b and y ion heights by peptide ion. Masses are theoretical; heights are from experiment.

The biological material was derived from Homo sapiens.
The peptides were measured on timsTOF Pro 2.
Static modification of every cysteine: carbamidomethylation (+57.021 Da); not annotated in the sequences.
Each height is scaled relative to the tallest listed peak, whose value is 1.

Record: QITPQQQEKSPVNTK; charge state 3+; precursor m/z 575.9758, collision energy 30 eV
m_z=362.203 intensity=0.514 id=y(3) / m_z=558.325 intensity=0.541 id=y(5) / m_z=645.357 intensity=0.226 id=y(6) / m_z=692.365 intensity=0.411 id=y(12)^2+ / m_z=742.889 intensity=1.000 id=y(13)^2+ / m_z=790.407 intensity=0.486 id=b(14)^2+ / m_z=953.469 intensity=0.445 id=b(8)

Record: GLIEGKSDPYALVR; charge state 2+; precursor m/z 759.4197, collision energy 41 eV
m_z=274.187 intensity=0.631 id=y(2) / m_z=284.197 intensity=0.360 id=b(3) / m_z=387.271 intensity=0.430 id=y(3) / m_z=413.239 intensity=0.526 id=b(4) / m_z=458.309 intensity=0.930 id=y(4) / m_z=598.356 intensity=0.597 id=b(6) / m_z=621.372 intensity=0.395 id=y(5) / m_z=685.388 intensity=0.693 id=b(7) / m_z=718.425 intensity=0.921 id=y(6) / m_z=800.415 intensity=0.281 id=b(8) /
m_z=833.452 intensity=0.237 id=y(7) / m_z=897.468 intensity=1.000 id=b(9) / m_z=920.484 intensity=0.869 id=y(8) / m_z=1048.579 intensity=0.421 id=y(9) / m_z=1060.531 intensity=0.719 id=b(10) / m_z=1105.600 intensity=0.509 id=y(10) / m_z=1131.568 intensity=0.324 id=b(11) / m_z=1234.643 intensity=0.570 id=y(11) / m_z=1244.652 intensity=0.412 id=b(12) / m_z=1347.727 intensity=0.544 id=y(12)

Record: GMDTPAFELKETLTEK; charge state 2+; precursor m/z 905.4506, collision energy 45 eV
m_z=304.096 intensity=0.867 id=b(3) / m_z=405.144 intensity=0.456 id=b(4) / m_z=502.197 intensity=0.478 id=b(5) / m_z=573.234 intensity=0.822 id=b(6) / m_z=591.335 intensity=0.611 id=y(5) / m_z=720.302 intensity=0.556 id=b(7) / m_z=720.377 intensity=0.633 id=y(6) / m_z=848.472 intensity=0.478 id=y(7) / m_z=849.345 intensity=0.611 id=b(8) / m_z=961.556 intensity=0.755 id=y(8) /
m_z=962.429 intensity=0.944 id=b(9) / m_z=1090.599 intensity=0.322 id=y(9) / m_z=1219.566 intensity=0.456 id=b(11) / m_z=1237.667 intensity=0.656 id=y(10) / m_z=1320.614 intensity=1.000 id=b(12) / m_z=1405.757 intensity=0.200 id=y(12)

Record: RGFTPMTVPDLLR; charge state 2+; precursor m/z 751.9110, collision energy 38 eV
m_z=401.287 intensity=0.504 id=y(3) / m_z=462.246 intensity=0.436 id=b(4) / m_z=712.435 intensity=0.504 id=y(6) / m_z=813.483 intensity=0.427 id=y(7) / m_z=890.455 intensity=0.325 id=b(8) / m_z=1102.535 intensity=0.590 id=b(10) / m_z=1215.619 intensity=0.427 id=b(11) / m_z=1328.703 intensity=1.000 id=b(12)

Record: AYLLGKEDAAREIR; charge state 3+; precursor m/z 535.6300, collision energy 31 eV
m_z=235.108 intensity=0.207 id=b(2) / m_z=288.203 intensity=0.300 id=y(2) / m_z=348.192 intensity=0.252 id=b(3) / m_z=358.214 intensity=0.319 id=y(6)^2+ / m_z=415.728 intensity=0.341 id=y(7)^2+ / m_z=417.246 intensity=0.244 id=y(3) / m_z=480.249 intensity=0.292 id=y(8)^2+ / m_z=481.253 intensity=0.370 id=b(9)^2+ / m_z=544.296 intensity=0.326 id=y(9)^2+ / m_z=572.807 intensity=1.000 id=y(10)^2+ /
m_z=629.349 intensity=0.652 id=y(11)^2+ / m_z=644.384 intensity=0.389 id=y(5) / m_z=685.891 intensity=0.629 id=y(12)^2+ / m_z=715.421 intensity=0.074 id=y(6) / m_z=767.423 intensity=0.411 id=y(13)^2+ / m_z=830.448 intensity=0.174 id=y(7) / m_z=890.462 intensity=0.085 id=b(8) / m_z=1032.536 intensity=0.241 id=b(10)